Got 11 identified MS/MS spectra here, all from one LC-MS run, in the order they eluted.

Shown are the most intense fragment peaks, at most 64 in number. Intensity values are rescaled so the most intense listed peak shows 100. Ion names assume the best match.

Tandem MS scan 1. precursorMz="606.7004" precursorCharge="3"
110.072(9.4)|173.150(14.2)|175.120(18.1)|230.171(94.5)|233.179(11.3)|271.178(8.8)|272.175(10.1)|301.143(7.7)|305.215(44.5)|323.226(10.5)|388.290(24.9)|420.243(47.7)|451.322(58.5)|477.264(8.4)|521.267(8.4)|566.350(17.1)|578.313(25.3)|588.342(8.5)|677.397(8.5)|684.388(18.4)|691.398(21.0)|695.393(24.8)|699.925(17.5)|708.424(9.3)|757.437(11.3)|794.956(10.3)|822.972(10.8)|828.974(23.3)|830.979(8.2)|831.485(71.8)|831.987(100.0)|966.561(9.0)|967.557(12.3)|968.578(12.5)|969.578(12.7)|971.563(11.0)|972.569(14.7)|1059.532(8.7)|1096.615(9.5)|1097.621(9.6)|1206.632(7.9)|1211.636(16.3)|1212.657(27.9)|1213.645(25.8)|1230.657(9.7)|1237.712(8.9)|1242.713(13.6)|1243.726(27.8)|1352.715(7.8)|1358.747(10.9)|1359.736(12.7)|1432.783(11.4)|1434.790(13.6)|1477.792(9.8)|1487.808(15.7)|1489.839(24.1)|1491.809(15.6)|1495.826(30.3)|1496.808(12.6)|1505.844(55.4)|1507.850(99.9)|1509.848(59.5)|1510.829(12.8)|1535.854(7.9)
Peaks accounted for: 451.322 [y1], 566.350 [y2], 695.393 [y3], 699.925 [y7 2+], 420.243 [b1], 477.264 [b2], 578.313 [b3], 691.398 [b4], 684.388 [b7 2+], 305.215 [intact tag]
Proposed sequence: (tmtpro)-DGTLK(tmtpro)EDK(tmtpro)
Confidence in the match: very high
Matched intensity: 20%

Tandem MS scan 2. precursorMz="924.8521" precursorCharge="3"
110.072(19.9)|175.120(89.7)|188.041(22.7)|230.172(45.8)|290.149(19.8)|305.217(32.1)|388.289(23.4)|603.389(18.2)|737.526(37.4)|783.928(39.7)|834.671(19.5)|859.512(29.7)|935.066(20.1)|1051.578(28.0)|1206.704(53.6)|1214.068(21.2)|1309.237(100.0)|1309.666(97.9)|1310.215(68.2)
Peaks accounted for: 175.120 [y1], 290.149 [y2], 859.512 [y4], 1206.704 [y7], 737.526 [b1], 783.928 [b8 2+], 110.072 [immonium H], 305.217 [intact tag]
Proposed sequence: (tmtpro)-K(tmtpro)HEAFETDFTVHK(tmtpro)DR
Confidence in the match: high
Matched intensity: 41%

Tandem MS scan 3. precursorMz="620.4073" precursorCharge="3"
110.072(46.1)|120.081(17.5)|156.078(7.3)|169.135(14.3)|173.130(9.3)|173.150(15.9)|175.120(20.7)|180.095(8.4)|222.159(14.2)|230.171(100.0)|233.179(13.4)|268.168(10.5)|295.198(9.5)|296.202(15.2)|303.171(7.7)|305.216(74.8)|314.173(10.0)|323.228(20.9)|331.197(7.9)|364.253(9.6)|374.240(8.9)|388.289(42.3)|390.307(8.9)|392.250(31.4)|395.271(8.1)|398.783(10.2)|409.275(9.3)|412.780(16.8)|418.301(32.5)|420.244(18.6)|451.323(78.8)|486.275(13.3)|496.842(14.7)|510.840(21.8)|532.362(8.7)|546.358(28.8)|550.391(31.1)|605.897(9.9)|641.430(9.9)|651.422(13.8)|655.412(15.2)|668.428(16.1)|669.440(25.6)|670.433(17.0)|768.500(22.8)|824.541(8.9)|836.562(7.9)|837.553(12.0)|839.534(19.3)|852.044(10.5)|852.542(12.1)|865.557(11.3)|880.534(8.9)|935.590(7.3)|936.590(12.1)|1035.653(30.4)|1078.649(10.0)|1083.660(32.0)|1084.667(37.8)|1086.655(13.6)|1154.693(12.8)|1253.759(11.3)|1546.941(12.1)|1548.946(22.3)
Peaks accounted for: 451.323 [y1], 550.391 [y2], 768.500 [y4], 839.534 [y5], 1035.653 [y7], 392.250 [b1], 824.541 [b2], 412.780 [b2 2+], 510.840 [b4 2+], 546.358 [b5 2+], 655.412 [b7 2+], 364.253 [a1], 268.168 [int(PVA)], 486.275 [int(PVAFA)], 120.081 [immonium F], 305.216 [intact tag]
Proposed sequence: (tmtpro)-SK(tmtpro)PVAFAVK(tmtpro)
Confidence in the match: very high
Matched intensity: 35%

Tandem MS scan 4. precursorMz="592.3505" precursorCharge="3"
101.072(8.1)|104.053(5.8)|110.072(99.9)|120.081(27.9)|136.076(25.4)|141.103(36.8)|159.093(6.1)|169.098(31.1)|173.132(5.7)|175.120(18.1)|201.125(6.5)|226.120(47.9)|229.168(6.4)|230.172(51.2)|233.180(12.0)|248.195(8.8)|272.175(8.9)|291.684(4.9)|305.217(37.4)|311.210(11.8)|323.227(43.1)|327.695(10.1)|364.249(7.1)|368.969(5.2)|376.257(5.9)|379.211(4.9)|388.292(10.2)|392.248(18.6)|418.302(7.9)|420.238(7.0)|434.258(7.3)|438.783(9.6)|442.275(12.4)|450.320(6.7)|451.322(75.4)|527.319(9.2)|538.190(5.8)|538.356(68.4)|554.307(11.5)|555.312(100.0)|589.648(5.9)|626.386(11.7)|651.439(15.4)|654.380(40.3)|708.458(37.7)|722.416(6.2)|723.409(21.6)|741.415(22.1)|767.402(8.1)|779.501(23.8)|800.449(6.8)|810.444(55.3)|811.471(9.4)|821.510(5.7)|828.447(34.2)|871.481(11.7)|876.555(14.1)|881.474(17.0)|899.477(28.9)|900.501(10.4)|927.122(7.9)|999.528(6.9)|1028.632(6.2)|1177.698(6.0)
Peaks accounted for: 451.322 [y1], 538.356 [y2], 651.439 [y3], 708.458 [y4], 779.501 [y5], 876.555 [y6], 438.783 [y6 2+], 392.248 [b1], 555.312 [b2], 654.380 [b3], 741.415 [b4], 828.447 [b5], 899.477 [b6], 723.409 [b4-H2O], 810.444 [b5-H2O], 881.474 [b6-H2O], 364.249 [a1], 527.319 [a2], 626.386 [a3], 800.449 [a5], 141.103 [int(AP-CO)], 169.098 [int(AP)], 201.125 [int(LS)], 226.120 [int(PAG)], 136.076 [immonium Y], 305.217 [intact tag]
Proposed sequence: (tmtpro)-SYVSSAPAGLSK(tmtpro)
Confidence in the match: high
Matched intensity: 62%

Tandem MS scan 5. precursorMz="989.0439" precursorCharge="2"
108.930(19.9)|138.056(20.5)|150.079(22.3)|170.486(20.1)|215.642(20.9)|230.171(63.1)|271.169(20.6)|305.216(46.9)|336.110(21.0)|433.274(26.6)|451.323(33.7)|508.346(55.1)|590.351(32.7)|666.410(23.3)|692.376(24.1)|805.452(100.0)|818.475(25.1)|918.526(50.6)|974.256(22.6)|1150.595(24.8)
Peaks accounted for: 451.323 [y1], 508.346 [y2], 433.274 [b1], 805.452 [b5], 918.526 [b6], 692.376 [y10-NH3 2+], 305.216 [intact tag]
Proposed sequence: (tmtpro)-QGSLDIYSTAEGK(tmtpro)
Confidence in the match: high
Matched intensity: 50%

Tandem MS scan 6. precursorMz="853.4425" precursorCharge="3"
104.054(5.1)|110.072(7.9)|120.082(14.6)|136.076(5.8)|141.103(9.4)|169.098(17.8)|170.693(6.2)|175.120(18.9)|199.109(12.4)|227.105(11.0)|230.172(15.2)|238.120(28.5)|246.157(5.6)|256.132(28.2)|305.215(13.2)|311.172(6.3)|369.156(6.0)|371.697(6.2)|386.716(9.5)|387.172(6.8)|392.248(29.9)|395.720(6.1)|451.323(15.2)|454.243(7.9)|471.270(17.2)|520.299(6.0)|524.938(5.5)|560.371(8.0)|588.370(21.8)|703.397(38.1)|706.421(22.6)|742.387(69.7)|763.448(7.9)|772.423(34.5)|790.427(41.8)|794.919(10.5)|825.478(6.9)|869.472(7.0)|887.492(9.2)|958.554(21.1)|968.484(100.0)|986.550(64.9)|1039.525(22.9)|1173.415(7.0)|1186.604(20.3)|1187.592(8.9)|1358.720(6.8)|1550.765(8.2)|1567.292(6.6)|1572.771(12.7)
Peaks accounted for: 175.120 [y1], 246.157 [y2], 471.270 [y5], 742.387 [y8], 371.697 [y8 2+], 968.484 [y10], 1039.525 [y11], 1186.604 [y12], 1572.771 [y16], 392.248 [b1], 588.370 [b3], 703.397 [b4], 790.427 [b5], 887.492 [b6], 986.550 [b7], 454.243 [y5-NH3], 772.423 [b5-H2O], 869.472 [b6-H2O], 560.371 [a3], 958.554 [a7], 141.103 [int(PA-CO)], 169.098 [int(PA)], 199.109 [int(PE-CO)], 227.105 [int(PE)], 238.120 [int(PAS-H2O)], 256.132 [int(PAS)], 387.172 [int(PASM)], 104.054 [immonium M], 120.082 [immonium F], 305.215 [intact tag]
Proposed sequence: (tmtpro)-SPVDSPVPASMFAPEPSSPGAAR
Confidence in the match: high
Matched intensity: 80%

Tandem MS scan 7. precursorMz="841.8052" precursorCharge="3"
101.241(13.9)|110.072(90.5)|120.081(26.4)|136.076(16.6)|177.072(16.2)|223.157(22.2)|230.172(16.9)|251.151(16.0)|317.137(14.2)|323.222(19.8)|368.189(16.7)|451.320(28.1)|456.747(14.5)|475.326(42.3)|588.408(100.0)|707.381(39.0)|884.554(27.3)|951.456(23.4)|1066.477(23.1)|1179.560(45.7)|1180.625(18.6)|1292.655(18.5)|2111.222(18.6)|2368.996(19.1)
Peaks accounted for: 707.381 [y6], 951.456 [y8], 1066.477 [y9], 1179.560 [y10], 1292.655 [y11], 475.326 [b2], 588.408 [b3], 884.554 [b6], 223.157 [int(LH-CO)], 251.151 [int(LH)], 110.072 [immonium H], 136.076 [immonium Y]
Proposed sequence: (tmtpro)-GIIPQAPLHLLDEDYLGQAR
Confidence in the match: high
Matched intensity: 68%

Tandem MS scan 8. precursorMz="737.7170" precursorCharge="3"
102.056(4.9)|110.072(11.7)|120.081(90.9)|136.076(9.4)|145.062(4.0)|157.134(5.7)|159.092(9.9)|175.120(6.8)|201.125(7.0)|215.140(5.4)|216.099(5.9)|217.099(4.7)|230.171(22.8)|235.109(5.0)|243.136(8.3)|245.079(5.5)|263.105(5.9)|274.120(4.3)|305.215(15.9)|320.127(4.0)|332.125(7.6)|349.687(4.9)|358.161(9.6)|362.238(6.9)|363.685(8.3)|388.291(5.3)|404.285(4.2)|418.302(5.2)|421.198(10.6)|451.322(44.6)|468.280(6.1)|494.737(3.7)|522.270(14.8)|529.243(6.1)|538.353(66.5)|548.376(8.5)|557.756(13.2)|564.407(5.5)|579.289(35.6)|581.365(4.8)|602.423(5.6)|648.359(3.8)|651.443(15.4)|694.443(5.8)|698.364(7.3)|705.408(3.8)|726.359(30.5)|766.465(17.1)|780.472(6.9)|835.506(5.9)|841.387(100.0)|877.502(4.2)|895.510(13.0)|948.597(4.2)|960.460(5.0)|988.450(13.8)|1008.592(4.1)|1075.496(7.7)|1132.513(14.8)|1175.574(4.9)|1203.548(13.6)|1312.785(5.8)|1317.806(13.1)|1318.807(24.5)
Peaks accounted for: 175.120 [y1], 1008.592 [y9], 841.387 [b5], 988.450 [b6], 1203.548 [b8], 960.460 [a6], 110.072 [immonium H], 120.081 [immonium F], 305.215 [intact tag]
Proposed sequence: (tmtpro)-TC(cam)GAM(ox)FTNSGNLIVHLR
Confidence in the match: high
Matched intensity: 31%

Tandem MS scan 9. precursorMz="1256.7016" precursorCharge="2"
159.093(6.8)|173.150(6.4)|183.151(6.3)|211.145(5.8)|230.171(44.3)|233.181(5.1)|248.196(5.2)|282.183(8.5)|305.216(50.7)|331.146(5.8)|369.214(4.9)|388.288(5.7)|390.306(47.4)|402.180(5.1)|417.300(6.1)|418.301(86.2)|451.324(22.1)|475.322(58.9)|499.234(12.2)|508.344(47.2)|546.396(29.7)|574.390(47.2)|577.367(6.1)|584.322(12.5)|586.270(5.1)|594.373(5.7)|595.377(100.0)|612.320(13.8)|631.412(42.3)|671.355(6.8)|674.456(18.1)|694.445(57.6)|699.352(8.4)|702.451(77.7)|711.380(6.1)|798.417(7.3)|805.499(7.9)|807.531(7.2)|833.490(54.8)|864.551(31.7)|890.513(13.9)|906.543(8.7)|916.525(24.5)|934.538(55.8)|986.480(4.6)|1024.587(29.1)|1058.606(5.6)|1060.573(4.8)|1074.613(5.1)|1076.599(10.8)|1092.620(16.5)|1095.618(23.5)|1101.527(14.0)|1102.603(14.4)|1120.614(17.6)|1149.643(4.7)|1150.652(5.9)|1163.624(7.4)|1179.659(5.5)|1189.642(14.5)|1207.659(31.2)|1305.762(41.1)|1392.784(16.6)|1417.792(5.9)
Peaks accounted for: 451.324 [y1], 508.344 [y2], 595.377 [y3], 694.445 [y4], 807.531 [y5], 864.551 [y6], 1024.587 [y7], 1095.618 [y8], 1305.762 [y10], 1392.784 [y11], 418.301 [b1], 475.322 [b2], 574.390 [b3], 631.412 [b4], 702.451 [b5], 833.490 [b6], 934.538 [b7], 1120.614 [b8], 1207.659 [b9], 1417.792 [b11], 577.367 [y3-H2O], 916.525 [b7-H2O], 1102.603 [b8-H2O], 1189.642 [b9-H2O], 390.306 [a1], 546.396 [a3], 674.456 [a5], 805.499 [a6], 906.543 [a7], 1092.620 [a8], 1179.659 [a9], 183.151 [int(PL-CO)], 211.145 [int(PL)], 282.183 [int(PLA)], 331.146 [int(C(cam)GI)], 369.214 [int(SPLA)], 402.180 [int(LAC(cam)G)], 499.234 [int(PLAC(cam)G)], 612.320 [int(PLAC(cam)GI)], 159.093 [immonium W], 305.216 [intact tag]
Proposed sequence: (tmtpro)-IGVGAMTWSPLAC(cam)GIVSGK(tmtpro)
Confidence in the match: very high
Matched intensity: 85%

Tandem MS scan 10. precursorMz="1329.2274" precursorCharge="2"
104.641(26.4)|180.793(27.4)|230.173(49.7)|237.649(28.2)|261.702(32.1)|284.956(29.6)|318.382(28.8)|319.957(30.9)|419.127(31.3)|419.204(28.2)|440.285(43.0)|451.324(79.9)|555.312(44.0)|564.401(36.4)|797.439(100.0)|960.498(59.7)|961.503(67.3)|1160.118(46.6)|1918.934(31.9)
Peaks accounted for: 451.324 [y1], 564.401 [y2], 555.312 [b2], 797.439 [b4], 960.498 [b5], 440.285 [a1], 961.503 [b5 isotope]
Proposed sequence: (tmtpro)-YSLEYIQALSGSSFDQIK(tmtpro)
Confidence in the match: high
Matched intensity: 52%

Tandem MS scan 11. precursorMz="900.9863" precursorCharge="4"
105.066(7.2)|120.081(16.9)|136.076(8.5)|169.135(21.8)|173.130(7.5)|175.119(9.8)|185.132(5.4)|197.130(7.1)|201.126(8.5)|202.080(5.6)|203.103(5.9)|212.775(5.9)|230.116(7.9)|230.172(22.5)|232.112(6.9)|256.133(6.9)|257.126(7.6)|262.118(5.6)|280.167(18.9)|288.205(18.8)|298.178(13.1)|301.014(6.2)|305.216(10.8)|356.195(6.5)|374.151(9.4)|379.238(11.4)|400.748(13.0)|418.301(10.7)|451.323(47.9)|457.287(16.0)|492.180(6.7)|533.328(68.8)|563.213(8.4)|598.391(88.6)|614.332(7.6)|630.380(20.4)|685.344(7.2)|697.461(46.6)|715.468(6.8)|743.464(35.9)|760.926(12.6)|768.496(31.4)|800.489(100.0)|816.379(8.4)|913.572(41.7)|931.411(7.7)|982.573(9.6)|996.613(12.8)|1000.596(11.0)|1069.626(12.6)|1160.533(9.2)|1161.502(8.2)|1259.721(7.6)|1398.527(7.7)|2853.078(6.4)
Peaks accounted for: 451.323 [y1], 598.391 [y2], 697.461 [y3], 768.496 [y4], 996.613 [y6], 418.301 [b1], 533.328 [b2], 630.380 [b3], 743.464 [b4], 800.489 [b5], 913.572 [b6], 1000.596 [b7], 1259.721 [b9], 715.468 [a4], 169.135 [int(PV-CO)], 173.130 [int(IS-CO)], 197.130 [int(PV)], 201.126 [int(IS)], 262.118 [int(NF)], 280.167 [int(PVT-H2O)], 298.178 [int(PVT)], 374.151 [int(C(cam)VN)], 120.081 [immonium F], 305.216 [intact tag]
Proposed sequence: (tmtpro)-LDPLGISC(cam)VNFDDAPVTVSSNVDLAVFK(tmtpro)
Confidence in the match: high
Matched intensity: 70%

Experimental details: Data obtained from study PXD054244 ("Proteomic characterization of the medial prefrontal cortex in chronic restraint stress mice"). The sample under study is from Mus musculus. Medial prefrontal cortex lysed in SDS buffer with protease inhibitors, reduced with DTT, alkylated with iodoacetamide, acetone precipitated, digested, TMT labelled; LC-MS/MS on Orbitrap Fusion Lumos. Experimental condition: material: medial prefrontal cortex. Proteolytic enzyme: trypsin. These spectra were measured on Orbitrap Fusion Lumos.